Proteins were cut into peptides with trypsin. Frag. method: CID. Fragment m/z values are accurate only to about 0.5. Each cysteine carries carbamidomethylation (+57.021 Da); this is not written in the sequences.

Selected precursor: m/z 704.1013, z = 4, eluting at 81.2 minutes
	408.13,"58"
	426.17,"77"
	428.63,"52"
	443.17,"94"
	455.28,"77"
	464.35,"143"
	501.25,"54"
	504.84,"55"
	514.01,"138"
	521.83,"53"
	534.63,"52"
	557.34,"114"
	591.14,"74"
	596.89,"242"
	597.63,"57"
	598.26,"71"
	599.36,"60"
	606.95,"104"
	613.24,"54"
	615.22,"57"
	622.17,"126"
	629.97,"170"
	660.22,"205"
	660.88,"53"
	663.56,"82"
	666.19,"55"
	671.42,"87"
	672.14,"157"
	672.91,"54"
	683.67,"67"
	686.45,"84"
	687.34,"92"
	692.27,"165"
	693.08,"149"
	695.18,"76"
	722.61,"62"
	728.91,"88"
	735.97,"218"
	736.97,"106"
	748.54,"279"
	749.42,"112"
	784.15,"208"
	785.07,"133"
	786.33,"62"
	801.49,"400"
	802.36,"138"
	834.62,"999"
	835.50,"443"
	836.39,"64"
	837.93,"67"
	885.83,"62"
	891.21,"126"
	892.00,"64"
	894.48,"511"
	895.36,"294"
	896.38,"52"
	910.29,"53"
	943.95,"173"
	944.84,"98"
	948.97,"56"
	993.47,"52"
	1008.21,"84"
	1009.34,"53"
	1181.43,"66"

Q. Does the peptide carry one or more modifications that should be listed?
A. No, nothing to report.

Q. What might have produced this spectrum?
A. {"EGKPMAELAVWMEVEAHQFEPVASK": "90%"}

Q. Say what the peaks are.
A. 501.25 y5, 521.83 y9^2+, 557.34 y10^2+, 671.42 y12^2+, 735.97 y13^2+, 801.49 y14^2+, 894.48 y15^2+, 596.89 y15^3+, 943.95 y16^2+, 629.97 y16^3+, 464.35 b9^2+, 514.01 b10^2+, 606.95 b11^2+, 786.33 b14^2+, 663.56 b12-18^2+

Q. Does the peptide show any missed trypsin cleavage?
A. No, none.

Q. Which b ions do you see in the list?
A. b9, b10, b11 and b14.

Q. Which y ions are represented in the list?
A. y5, y9, y10, y12, y13, y14, y15 and y16.